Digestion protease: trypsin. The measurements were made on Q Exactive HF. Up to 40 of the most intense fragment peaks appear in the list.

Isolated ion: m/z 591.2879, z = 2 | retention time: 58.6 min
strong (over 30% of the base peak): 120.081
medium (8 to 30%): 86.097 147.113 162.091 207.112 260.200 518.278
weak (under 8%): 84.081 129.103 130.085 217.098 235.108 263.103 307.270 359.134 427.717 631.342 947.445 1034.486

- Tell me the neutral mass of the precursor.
  1180.561 Da, the result of (m/z minus 1.00728) times 2.

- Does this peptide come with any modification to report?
  No, nothing to report.

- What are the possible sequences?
  FSSDNLEELK, secure

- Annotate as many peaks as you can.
  imm. K-17 at 84.08 | imm. L/I at 86.10 | imm. F at 120.08 | y(1)-18 at 129.10 | y(1)-17 at 130.09 | y(1) at 147.11 | a(2) at 207.11 | b(2)-18 at 217.10 | b(2) at 235.11 | y(2) at 260.20 | y(4) at 518.28 | y(9) at 1034.49

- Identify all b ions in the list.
  b2.

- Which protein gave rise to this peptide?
  Chorismate synthase (aroC, Q04JX3, Streptococcus pneumoniae), residues 366 to 375.